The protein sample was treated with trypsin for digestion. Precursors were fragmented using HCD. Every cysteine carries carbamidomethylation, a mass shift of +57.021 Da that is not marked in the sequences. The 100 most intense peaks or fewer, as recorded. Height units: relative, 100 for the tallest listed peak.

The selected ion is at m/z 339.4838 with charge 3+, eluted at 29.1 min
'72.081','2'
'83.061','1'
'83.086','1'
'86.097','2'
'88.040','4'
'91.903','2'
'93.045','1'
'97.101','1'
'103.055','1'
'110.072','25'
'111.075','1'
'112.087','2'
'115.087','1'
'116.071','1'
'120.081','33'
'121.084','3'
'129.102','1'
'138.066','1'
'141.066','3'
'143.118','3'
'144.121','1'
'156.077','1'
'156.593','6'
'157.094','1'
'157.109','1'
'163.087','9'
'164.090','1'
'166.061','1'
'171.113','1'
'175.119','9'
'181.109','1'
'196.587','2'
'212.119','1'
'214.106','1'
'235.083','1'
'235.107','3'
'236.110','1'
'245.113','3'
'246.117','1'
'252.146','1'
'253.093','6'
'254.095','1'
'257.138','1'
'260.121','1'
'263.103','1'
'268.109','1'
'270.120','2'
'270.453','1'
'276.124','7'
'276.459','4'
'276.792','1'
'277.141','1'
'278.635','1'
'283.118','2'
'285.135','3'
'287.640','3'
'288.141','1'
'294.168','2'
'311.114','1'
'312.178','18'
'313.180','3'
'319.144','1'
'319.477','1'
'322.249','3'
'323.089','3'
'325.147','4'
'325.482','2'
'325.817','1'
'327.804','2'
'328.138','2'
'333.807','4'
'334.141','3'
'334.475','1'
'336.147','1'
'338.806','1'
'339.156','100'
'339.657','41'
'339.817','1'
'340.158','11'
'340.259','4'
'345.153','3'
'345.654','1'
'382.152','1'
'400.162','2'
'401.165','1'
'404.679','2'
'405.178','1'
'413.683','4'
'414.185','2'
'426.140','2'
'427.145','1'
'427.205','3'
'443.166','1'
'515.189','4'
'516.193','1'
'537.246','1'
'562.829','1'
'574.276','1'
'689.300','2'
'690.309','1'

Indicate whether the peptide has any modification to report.
Yes, report carbamylation on the N-terminus.

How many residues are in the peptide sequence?
It has 7 residues.

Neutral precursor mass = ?
The neutral mass is 1015.430 Da, from (m/z − 1.00728) × 3.

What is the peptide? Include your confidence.
[+43.0058]-FHDFDHR
Assignment confidence: 99%
Other candidates: none

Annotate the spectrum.
88.040 D immonium, 110.072 H immonium, 111.075 H immonium isotope, 112.087 R-NH3 immonium, 120.081 F immonium, 121.084 F immonium isotope, 156.593 y2²⁺, 157.094 y2²⁺ isotope, 157.109 y1-H2O, 163.087 a1, 164.090 a1 isotope, 175.119 y1, 214.106 y3²⁺, 235.107 internal DF-CO, 236.110 internal DF-CO isotope, 253.093 internal HD, 254.095 internal HD isotope, 263.103 internal DF, 276.124 y6³⁺, 276.459 y6³⁺ isotope, 276.792 y6³⁺ 2nd isotope, 278.635 y4-H2O²⁺, 287.640 y4²⁺, 288.141 y4²⁺ isotope, 294.168 y2-H2O, 312.178 y2, 313.180 y2 isotope, 328.138 b2, 333.807 precursor-NH3³⁺, 334.141 precursor-NH3³⁺ isotope, 334.475 precursor-NH3³⁺ 2nd isotope, 336.147 y5-H2O²⁺, 345.153 y5²⁺, 345.654 y5²⁺ isotope, 400.162 internal HDF, 401.165 internal HDF isotope, 404.679 y6-H2O²⁺, 405.178 y6-H2O²⁺ isotope, 413.683 y6²⁺, 414.185 y6²⁺ isotope, 427.205 y3, 443.166 b3, 515.189 internal HDFD, 516.193 internal HDFD isotope, 574.276 y4, 689.300 y5, 690.309 y5 isotope